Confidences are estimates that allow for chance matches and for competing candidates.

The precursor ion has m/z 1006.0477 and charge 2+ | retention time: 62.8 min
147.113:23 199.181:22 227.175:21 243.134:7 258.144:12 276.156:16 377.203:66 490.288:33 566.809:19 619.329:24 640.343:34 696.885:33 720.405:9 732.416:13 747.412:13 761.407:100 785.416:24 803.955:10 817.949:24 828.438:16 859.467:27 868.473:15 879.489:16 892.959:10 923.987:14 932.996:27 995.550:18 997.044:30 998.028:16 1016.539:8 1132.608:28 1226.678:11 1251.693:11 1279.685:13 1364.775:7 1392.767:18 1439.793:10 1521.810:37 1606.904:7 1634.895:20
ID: ILESEGRPLHFLEITEK (confidence 0.99)
Modified residues: none
Theoretical neutral mass: 2010.0786 Da
Error: +1.1 ppm
Share of listed intensity explained: 94%
Backbone bonds with an ion: 12 of 16
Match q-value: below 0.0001
Species: Myxococcus xanthus
Marked peaks: {"y1": 147.11, "a2": 199.18, "b2": 227.18, "LE internal": 243.13, "y2-H2O": 258.14, "y2": 276.16, "y3": 377.20, "y4": 490.29, "b10++": 566.81, "y5": 619.33, "b11++": 640.34, "b12++": 696.89, "y12++": 720.41, "y6": 732.42, "b13++": 761.41, "b7": 785.42, "b14++": 817.95, "y14++": 828.44, "b15-H2O++": 859.47, "b15++": 868.47, "y7": 879.49, "y15++": 892.96, "b16-H2O++": 923.99, "b16++": 933.00, "b9": 995.55, "parent-H2O++": 997.04, "y8": 1016.54, "b10": 1132.61, "y10": 1226.68, "b11": 1279.69, "y11-H2O": 1364.78, "b12": 1392.77, "y12": 1439.79, "b13": 1521.81, "a14": 1606.90, "b14": 1634.90}

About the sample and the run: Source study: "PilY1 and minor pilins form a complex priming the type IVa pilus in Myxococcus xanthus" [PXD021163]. Source organism: Myxococcus xanthus DK 1622. enzyme=trypsin. Instrument = Q Exactive.